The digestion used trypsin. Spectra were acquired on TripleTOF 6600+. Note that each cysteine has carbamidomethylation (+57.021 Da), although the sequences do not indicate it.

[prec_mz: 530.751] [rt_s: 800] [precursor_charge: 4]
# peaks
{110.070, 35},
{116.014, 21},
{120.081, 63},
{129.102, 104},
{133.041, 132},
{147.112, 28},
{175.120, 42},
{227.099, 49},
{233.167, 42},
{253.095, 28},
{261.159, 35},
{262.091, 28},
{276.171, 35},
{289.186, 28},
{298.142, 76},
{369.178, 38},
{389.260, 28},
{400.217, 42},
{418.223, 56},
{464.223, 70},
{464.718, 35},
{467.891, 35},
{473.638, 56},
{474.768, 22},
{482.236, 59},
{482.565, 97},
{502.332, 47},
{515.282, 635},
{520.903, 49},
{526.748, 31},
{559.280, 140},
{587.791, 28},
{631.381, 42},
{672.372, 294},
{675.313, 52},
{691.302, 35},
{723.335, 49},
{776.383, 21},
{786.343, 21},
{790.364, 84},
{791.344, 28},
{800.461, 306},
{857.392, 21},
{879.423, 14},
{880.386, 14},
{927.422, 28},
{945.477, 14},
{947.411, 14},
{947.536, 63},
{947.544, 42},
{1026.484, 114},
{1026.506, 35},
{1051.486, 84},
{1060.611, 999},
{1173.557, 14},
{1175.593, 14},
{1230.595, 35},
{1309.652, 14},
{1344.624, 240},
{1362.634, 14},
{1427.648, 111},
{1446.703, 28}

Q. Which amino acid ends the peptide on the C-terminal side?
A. Lysine (K).

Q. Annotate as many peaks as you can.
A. 147.11 y1 +K | 289.19 y3 +AA | 418.22 y4 +E | 515.28 y5 +P | 675.31 y6 +C | 947.41 y9 +GNT | 253.10 b2 +HD | 691.30 b6 | 790.36 b7 +V | 927.42 b8 +H | 464.22 b8++ | 1026.48 b9 +V | 1173.56 b10 +F | 1230.60 b11 +G | 1344.62 b12 +N | 723.34 b13++ +T | 482.57 b13+++ | 129.10 y1-H2O | 400.22 y4-H2O | 1427.65 b13-H2O | 369.18 internal-PEAA | 110.07 immonium H | 120.08 immonium F | 133.04 immonium C(cam)

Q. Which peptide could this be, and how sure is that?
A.
#1 HDVMAHVHVFGNTCPEAAK - 0.99